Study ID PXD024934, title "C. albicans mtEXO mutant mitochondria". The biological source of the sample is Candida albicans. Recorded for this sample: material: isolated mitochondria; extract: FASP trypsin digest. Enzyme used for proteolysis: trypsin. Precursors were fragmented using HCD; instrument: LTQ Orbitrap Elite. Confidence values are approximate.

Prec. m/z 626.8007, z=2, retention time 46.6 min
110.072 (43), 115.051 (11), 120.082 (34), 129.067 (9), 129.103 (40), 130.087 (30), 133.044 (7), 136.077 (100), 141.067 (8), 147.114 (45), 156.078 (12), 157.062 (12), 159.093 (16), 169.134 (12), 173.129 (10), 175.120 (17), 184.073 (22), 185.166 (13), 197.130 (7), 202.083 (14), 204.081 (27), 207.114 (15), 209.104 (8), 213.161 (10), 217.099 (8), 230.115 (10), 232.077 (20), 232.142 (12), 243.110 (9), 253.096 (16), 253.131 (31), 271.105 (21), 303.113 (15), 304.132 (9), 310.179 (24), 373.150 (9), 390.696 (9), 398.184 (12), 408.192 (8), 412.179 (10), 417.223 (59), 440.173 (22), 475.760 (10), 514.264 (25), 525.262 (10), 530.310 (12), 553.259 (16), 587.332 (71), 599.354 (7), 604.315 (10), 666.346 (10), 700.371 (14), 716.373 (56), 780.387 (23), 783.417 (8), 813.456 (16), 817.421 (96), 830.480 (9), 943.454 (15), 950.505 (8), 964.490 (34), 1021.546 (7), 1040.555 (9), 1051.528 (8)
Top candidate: GGSSFTEGIGQGR
Confidence: 99%
Chemical formula: C51H81N17O20 | Theoretical neutral mass: 1251.5844 Da | Bonds covered: 10 of 12 | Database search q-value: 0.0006 | Species: Candida albicans | Observed mass: 1251.587 Da
Identified fragments: 115.051 -> b2, 120.082 -> Imm-F, 175.120 -> y1, 184.073 -> b3-H2O, 202.083 -> b3, 232.142 -> y2, 243.110 -> int GQG, 271.105 -> b4-H2O, 417.223 -> y4, 530.310 -> y5, 587.332 -> y6, 716.373 -> y7, 817.421 -> y8, 964.490 -> y9, 1051.528 -> y10
Likely co-fragmented peptide: C[+57.0215]AAHLINYYK [z=2] - 147.114 -> y1, 232.077 -> b2, 303.113 -> b3, 310.179 -> y2, 440.173 -> b4, 553.259 -> b5, 666.346 -> b6, 700.371 -> y5, 780.387 -> b7, 813.456 -> y6, 943.454 -> b8